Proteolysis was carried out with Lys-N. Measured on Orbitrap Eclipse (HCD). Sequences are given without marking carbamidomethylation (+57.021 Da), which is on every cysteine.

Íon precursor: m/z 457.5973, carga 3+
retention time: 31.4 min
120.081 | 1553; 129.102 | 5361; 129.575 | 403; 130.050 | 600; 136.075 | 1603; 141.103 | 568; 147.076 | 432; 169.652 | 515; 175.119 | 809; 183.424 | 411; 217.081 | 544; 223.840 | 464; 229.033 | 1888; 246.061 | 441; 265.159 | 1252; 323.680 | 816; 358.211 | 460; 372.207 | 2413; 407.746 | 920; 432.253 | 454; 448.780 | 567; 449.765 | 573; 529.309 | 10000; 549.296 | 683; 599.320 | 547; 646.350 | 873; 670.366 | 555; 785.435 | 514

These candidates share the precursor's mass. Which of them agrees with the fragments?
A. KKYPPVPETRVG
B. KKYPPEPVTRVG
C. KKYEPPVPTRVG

Answer C: KKYEPPVPTRVG. b and y ions matched: 2 for A, 3 for B and 8 for C.

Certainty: 99%
What each peak is:
529.31: y5+
129.10: b2++
372.21: b6++
136.08: imm. Y
265.16: y5++
646.35: b5+
323.68: b5++
549.30: b4+
432.25: y4+